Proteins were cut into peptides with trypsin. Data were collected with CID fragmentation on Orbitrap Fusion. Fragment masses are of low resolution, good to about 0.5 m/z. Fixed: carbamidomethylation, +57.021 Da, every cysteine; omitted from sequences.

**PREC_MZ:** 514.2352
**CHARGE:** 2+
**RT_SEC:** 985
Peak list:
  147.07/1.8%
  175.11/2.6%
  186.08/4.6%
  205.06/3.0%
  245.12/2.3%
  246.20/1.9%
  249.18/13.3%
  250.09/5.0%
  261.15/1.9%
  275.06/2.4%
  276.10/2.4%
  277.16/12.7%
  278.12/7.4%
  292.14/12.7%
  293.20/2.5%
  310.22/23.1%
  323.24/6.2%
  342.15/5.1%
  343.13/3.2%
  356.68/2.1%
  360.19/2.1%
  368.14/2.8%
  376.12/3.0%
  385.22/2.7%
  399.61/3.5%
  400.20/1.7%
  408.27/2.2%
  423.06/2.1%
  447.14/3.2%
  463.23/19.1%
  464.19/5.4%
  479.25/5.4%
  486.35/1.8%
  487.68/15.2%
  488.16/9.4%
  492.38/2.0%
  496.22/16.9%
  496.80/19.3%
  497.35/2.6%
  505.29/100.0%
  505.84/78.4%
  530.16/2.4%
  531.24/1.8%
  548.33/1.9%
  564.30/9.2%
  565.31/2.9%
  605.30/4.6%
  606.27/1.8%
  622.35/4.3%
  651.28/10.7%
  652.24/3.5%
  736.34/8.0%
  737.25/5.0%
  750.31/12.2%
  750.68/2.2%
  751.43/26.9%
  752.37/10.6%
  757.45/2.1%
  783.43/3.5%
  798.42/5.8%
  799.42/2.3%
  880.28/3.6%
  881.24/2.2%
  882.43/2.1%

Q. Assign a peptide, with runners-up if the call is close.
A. QTFSTSDGGK
Chance of being right: 0.99

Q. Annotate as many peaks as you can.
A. 147.07: y1+, 261.15: y3+, 376.12: y4+, 463.23: y5+, 564.30: y6+, 651.28: y7+, 798.42: y8+, 464.19: b4+, 565.31: b5+, 186.08: y2-H2O+, 360.19: b3-NH3+, 447.14: b4-NH3+, 750.31: b7-NH3+, 505.29: precursor-H2O++, 799.42: y8+ isotope

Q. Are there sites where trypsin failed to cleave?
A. Missed cleavages: none.

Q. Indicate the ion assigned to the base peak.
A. m/z 505.29 represents precursor-H2O++, namely the whole peptide after loss of water.

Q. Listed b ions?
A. b4 and b5.